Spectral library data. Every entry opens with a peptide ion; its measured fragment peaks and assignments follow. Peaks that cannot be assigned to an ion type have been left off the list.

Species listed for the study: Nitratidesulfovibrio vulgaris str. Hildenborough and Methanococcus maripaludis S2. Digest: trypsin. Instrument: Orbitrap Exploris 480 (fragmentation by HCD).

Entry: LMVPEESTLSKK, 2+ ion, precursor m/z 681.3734
129.103	15	y1-H2O
130.085	2	y1-NH3
147.113	6	y1
169.134	11	int. VP-CO
173.127	2	int. LS-CO
197.128	2	int. VP
199.106	2	int. PE-CO
201.122	3	int. LS
217.138	35	a2
227.103	4	int. PE
245.132	64	b2
344.200	5	b3
356.146	4	int. PEE
362.238	2	y3
443.177	1	int. PEES
475.326	2	y4
500.772	5	y9-H2O^2
509.776	64	y9^2
559.310	17	y10^2
576.371	1	y5
624.833	1	y11^2
657.311	3	int. PEESTL
792.448	8	y7
921.490	9	y8
1000.532	6	y9-H2O
1018.544	100	y9
1117.612	13	y10
1248.658	2	y11
Match confidence: firm, 99%

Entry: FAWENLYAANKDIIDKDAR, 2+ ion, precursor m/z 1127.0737
136.076	4	imm(Y)
159.092	34	imm(W)
175.119	16	y1
219.114	5	b2
246.156	100	y2
258.124	5	int. AW
316.130	10	int. WE
357.179	5	int. ENL
361.184	18	y3
405.193	14	b3
430.171	10	int. WEN
489.279	59	y4
534.237	12	b4
543.261	4	int. WENL
587.288	5	y5-NH3
604.307	22	y5
631.244	10	b5-NH3
648.276	16	b5
717.387	18	y6
733.369	11	a6
744.331	16	b6-NH3
746.895	4	y13^2
747.397	5	y13^2 13C
761.362	29	b6
803.429	5	y14^2
830.476	29	y7
851.952	4	y15-NH3^2
852.447	6	y15-NH3^2 13C
860.458	24	y15^2
907.393	8	b7-NH3
924.428	11	b7
924.976	16	y16^2
945.502	27	y8
978.443	7	b8-NH3
995.465	9	b8
1004.505	10	b17^2
1005.015	22	b17^2 13C
1018.023	26	y17^2
1053.542	7	y18^2
1073.597	18	y9
1118.566	63	precursor-NH3^2
1170.629	5	y10-NH3
1187.641	37	y10
1258.676	53	y11
1329.714	64	y12
1423.682	10	b12
1475.737	7	y13-NH3
1492.781	58	y13
1605.884	12	y14
1719.915	8	y15
Match confidence: firm, 99%

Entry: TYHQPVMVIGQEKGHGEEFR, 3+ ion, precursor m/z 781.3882
110.072	29	imm(H)
169.134	3	int. PV-CO
175.120	6	y1
197.129	5	int. PV
237.125	11	a2
265.120	2	b2
266.126	33	int. HQ
301.131	2	int. YH
322.189	10	y2
328.171	7	int. PVM
384.168	6	b3-H2O
387.683	2	y6^2
402.179	44	b3
427.239	9	int. PVMV
429.188	5	int. YHQ
451.234	3	y3
480.241	7	y8^2
502.243	4	a4
512.231	2	b4-H2O
530.238	33	b4
540.326	3	int. PVMVI
580.275	2	y4
637.300	18	y5
693.351	28	y18^3
693.844	6	y12^2
726.360	2	b6
743.381	5	y13^2
747.701	2	y19^3
774.359	6	y6
775.716	7	precursor-NH3^3
776.048	11	precursor-NH3^3 13C
808.899	10	y14^2
831.377	20	y7
857.402	4	b7
858.427	5	y15^2
897.960	5	y16-H2O^2
898.452	6	y16-NH3^2
906.963	100	y16^2
956.473	5	b8
959.475	10	y8
961.983	11	y17-H2O^2
962.482	26	y17-NH3^2
970.990	13	y17^2
1039.529	8	y18^2
1069.550	3	b9
1088.520	6	y9
1216.580	3	y10
1273.597	19	y11
1386.679	10	y12
1485.749	2	y13
1616.791	2	y14
Match confidence: firm, 99%